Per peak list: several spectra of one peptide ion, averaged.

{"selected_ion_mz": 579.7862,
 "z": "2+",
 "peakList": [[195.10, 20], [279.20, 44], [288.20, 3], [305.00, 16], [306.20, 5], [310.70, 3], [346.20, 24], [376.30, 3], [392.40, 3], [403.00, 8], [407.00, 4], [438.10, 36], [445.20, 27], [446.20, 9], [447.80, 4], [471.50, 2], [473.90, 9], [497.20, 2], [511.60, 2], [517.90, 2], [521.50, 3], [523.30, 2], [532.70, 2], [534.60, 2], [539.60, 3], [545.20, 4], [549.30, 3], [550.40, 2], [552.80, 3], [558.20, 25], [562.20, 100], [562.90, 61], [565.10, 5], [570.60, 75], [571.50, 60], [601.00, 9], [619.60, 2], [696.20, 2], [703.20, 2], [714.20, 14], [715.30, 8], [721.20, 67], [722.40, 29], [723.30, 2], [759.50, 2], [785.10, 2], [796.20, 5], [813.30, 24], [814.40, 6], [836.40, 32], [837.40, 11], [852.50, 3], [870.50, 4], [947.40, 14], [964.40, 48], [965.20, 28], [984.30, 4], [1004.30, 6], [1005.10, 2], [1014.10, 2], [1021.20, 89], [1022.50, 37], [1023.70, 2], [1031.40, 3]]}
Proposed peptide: HGQDYLVGNR
Probability: 0.99
Lower-ranked matches: none
PTMs: none; Calculated monoisotopic mass: 1157.5578 Da; Cleavages seen: 9 of 9; Order not shown by the fragments: none
Matched peaks:
346.20 → y3
445.20 → y4
558.20 → y5
721.20 → y6
836.40 → y7
964.40 → y8
1021.20 → y9
195.10 → b2
438.10 → b4
601.00 → b5
714.20 → b6
813.30 → b7
870.50 → b8
984.30 → b9
947.40 → y8-NH3
473.90 → y8-H2O++
1004.30 → y9-NH3
305.00 → b3-H2O
696.20 → b6-H2O
796.20 → b7-NH3
570.60 → precursor-H2O++
446.20 → y4 isotope
715.30 → b6 isotope
814.40 → b7 isotope
837.40 → y7 isotope

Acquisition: Species: Rattus norvegicus. Method used for fragmentation: CID. MS2 resolution: low (0.5 m/z tolerance).